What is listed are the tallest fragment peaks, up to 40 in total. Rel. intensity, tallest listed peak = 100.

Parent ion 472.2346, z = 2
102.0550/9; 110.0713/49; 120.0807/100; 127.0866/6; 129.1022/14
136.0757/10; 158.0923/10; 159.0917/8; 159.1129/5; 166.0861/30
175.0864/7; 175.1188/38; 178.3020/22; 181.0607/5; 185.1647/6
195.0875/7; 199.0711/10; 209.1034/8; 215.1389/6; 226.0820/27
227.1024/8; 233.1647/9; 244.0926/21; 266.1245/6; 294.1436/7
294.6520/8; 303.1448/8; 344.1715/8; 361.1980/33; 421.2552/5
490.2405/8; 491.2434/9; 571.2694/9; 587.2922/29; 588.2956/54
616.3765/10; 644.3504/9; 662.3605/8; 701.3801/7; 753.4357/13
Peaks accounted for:
mz,ion
175.1188,y1 +R
361.1980,y2 +W
490.2405,y3 +E
587.2922,y4 +P
244.0926,b2 +EN
158.0923,y1-NH3
344.1715,y2-NH3
226.0820,b2-H2O
102.0550,a1
159.0917,immonium W
Sequence: ENIPEWR
Posterior probability: 99%
Molecular formula: C42H62N12O13
Precursor error: -1.4 ppm
Cleavages seen: 5 of 6
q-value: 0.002
Observed mass: 942.455 Da
Stretches of unproven order: E1-N2

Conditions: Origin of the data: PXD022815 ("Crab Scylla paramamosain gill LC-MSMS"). The sample under study is from Scylla paramamosain. The digestion used trypsin. Peptides were fragmented with HCD and the spectra were recorded on Orbitrap Fusion Lumos.